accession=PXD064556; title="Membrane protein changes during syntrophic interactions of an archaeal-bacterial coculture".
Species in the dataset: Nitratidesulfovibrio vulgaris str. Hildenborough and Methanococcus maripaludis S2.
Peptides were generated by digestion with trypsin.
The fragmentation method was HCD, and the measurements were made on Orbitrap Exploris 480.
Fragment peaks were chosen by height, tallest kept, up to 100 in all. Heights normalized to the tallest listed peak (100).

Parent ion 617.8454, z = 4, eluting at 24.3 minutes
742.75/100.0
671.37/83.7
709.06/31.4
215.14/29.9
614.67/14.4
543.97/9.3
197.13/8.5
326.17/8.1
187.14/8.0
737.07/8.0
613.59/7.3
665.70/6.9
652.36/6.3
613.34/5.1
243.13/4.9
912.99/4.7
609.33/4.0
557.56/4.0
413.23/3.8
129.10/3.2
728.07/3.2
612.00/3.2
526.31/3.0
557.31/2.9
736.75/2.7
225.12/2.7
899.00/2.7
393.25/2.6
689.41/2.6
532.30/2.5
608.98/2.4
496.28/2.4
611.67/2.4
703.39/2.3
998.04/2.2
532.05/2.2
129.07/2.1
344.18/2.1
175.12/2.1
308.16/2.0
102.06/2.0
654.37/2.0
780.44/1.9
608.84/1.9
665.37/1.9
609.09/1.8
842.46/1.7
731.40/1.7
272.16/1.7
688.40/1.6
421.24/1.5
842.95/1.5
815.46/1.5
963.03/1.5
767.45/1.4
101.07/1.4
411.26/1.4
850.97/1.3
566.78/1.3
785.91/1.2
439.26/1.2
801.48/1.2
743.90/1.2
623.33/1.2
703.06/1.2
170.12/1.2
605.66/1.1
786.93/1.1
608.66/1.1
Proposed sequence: EITIGIPDRHGRNEILQIHTR, 99%
Chemical formula: C106H178N36O32; Mass error: +4.7 ppm; Share of listed intensity explained: 81%; Bonds covered: 12 of 20; Protein match: CDC48 cell division cycle protein family member (MMP0176, Q6M0U2)
What each peak is:
| m/z | ion |
|---|---|
| 742.75 | y19+++ |
| 671.37 | y17+++ |
| 709.06 | y18+++ |
| 215.14 | a2 |
| 614.67 | y15+++ |
| 543.97 | y13+++ |
| 326.17 | b3-H2O |
| 613.59 | parent-NH3++++ |
| 652.36 | y16+++ |
| 613.34 | parent-H2O++++ |
| 243.13 | b2 |
| 912.99 | y15-NH3++ |
| 557.56 | y19++++ iso1 |
| 413.23 | y3 |
| 526.31 | y4 |
| 557.31 | y19++++ |
| 225.12 | b2-H2O |
| 899.00 | b16-H2O++ |
| 532.30 | y18++++ iso1 |
| 496.28 | b5-H2O |
| 998.04 | y17-NH3++ |
| 532.05 | y18++++ |
| 344.18 | b3 |
| 175.12 | y1 |
| 102.06 | a1 |
| 654.37 | y5 |
| 780.44 | y20+++ |
| 842.46 | b15-H2O++ |
| 272.16 | internal TIG |
| 842.95 | b15-NH3++ |
| 815.46 | y13++ |
| 963.03 | b17-H2O++ |
| 767.45 | y6 |
| 101.07 | immonium Q |
| 785.91 | b14-H2O++ |
| 439.26 | b4-H2O |
| 605.66 | b16+++ |